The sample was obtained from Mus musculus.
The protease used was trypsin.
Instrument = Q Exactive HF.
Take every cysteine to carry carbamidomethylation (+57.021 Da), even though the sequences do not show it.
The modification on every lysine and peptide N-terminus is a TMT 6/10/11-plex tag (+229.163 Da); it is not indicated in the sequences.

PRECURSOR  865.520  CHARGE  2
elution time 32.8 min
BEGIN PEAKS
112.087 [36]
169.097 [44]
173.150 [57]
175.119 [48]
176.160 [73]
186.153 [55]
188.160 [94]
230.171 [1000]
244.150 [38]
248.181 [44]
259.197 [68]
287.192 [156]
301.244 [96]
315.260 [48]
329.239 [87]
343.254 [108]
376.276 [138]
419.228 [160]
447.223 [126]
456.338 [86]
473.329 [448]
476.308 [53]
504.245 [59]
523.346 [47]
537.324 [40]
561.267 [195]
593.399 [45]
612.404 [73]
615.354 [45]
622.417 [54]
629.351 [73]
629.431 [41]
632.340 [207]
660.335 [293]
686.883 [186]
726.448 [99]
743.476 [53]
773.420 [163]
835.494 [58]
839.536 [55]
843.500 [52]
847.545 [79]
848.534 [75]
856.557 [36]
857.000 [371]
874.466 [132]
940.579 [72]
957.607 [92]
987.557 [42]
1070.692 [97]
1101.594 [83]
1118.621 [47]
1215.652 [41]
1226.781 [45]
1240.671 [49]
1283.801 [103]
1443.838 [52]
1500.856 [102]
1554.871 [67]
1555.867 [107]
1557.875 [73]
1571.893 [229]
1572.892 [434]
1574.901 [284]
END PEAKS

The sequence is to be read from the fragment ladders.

With a charge of 2+, the precursor at m/z 865.520 amounts to 1729.025 Da as a neutral molecule.

Here is the y series, read from the C-terminus and starting from water plus a proton (19.018):
y1 376.276: +357.258 = K(+229.16)
y2 473.329: +97.053 = P
y3 629.431: +156.102 = R
y4 743.476: +114.045 = N
y5 856.557: +113.081 = L/I
y6 957.607: +101.050 = T
y7 1070.692: +113.085 = L/I
y ion 1226.781: +156.089 = maybe R, or G + V; order not shown
y ion 1283.801: +57.020 = G
y ion 1443.838: +160.037 = C(+57.02)
From the last y ion to the whole peptide (MH+): 286.19 = G with the terminal +229.16

Here is the b series, read from the N-terminus and starting from a proton (1.007):
b1 287.192: +286.185 = G with the terminal +229.16
b2 447.223: +160.031 = C(+57.02)
b3 504.245: +57.022 = G
b4 561.267: +57.022 = G
b5 660.335: +99.068 = V
b6 773.420: +113.085 = L/I
b7 874.466: +101.046 = T
b8 987.557: +113.091 = L/I
b9 1101.594: +114.037 = N
(MH+ - H2O) less the final b ion: 610.43 = an unassigned stretch

Calculated mass 1729.007 Da; matched peptide GCGGVITLNRPK. Telling L from I takes more than these masses.

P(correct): 90%
Interpreted peaks: {"112.087": "imm R-NH3", "230.171": "whole tag", "259.197": "a1", "287.192": "b1", "376.276": "y1", "419.228": "a2", "447.223": "b2", "473.329": "y2", "504.245": "b3", "561.267": "b4", "612.404": "y3-NH3", "629.351": "b10++", "629.431": "y3", "632.340": "a5", "660.335": "b5", "726.448": "y4-NH3", "743.476": "y4", "773.420": "b6", "839.536": "y5-NH3", "856.557": "y5", "857.000": "parent-NH3++", "874.466": "b7", "940.579": "y6-NH3", "957.607": "y6", "987.557": "b8", "1070.692": "y7", "1101.594": "b9", "1226.781": "y9", "1240.671": "b10-NH3", "1283.801": "y10", "1443.838": "y11"}